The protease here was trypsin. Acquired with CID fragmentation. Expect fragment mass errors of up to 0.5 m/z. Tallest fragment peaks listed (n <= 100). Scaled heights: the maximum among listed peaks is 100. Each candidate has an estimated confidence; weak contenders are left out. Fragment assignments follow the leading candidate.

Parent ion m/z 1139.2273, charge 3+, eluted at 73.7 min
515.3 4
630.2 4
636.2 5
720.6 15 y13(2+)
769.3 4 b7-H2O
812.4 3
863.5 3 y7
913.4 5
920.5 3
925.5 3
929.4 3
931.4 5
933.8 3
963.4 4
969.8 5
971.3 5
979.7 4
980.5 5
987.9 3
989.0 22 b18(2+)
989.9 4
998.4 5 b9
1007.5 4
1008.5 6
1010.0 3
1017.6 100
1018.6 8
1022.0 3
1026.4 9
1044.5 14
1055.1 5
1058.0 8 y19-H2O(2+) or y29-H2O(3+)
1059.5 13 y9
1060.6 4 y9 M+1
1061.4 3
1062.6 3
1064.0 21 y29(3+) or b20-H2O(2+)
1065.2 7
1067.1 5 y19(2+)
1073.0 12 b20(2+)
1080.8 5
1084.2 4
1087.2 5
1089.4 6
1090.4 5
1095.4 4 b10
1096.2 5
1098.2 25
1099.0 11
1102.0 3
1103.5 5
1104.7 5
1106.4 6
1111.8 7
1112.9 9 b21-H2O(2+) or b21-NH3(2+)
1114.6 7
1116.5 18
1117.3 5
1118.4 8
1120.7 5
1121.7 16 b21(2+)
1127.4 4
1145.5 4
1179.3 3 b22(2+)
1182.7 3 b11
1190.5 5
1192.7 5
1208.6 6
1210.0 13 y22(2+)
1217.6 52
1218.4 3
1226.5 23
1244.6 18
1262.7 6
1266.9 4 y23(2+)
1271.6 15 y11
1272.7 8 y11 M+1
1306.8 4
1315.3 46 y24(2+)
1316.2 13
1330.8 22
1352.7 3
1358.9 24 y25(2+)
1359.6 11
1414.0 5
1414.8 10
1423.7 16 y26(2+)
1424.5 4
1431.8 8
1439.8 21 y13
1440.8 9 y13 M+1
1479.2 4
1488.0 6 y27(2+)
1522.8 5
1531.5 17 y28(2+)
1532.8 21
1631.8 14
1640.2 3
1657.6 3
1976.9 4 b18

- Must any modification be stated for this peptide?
  None to report.

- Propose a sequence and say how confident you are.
  ILQSEESPNPSTDLEHAQPAPDPVLDEFLAR - 99%